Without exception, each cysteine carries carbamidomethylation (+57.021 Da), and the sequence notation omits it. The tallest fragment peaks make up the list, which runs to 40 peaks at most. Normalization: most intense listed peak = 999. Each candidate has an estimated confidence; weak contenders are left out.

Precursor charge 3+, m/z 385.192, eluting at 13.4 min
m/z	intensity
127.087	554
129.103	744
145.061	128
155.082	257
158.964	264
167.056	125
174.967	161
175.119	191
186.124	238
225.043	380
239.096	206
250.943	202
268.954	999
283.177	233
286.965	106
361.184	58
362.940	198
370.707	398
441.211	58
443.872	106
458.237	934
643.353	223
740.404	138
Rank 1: GPSGDPGKPGER
Conf.: confident
Mods: none; Molecular formula: C47H76N16O18; Source protein: Collagen alpha-2(I) chain (Col1a2, Q01149); Position in protein: 505-516; Taxon: Mus musculus; Observed mass: 1152.554 Da; Residues the ladder does not order: G1-P2, S3-D5, G7-K8, G10-E11
Matched peaks: 175.119 y1, 361.184 y3, 458.237 y4, 643.353 y6, 740.404 y7, 370.707 y7++, 155.082 b2, 441.211 y4-NH3, 127.087 a2, 145.061 int(SG), 186.124 int(GK), 283.177 int(PGK)

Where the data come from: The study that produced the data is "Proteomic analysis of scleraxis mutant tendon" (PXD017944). The material is from Mus musculus. The digest was prepared with trypsin. The peptides were measured on Q Exactive.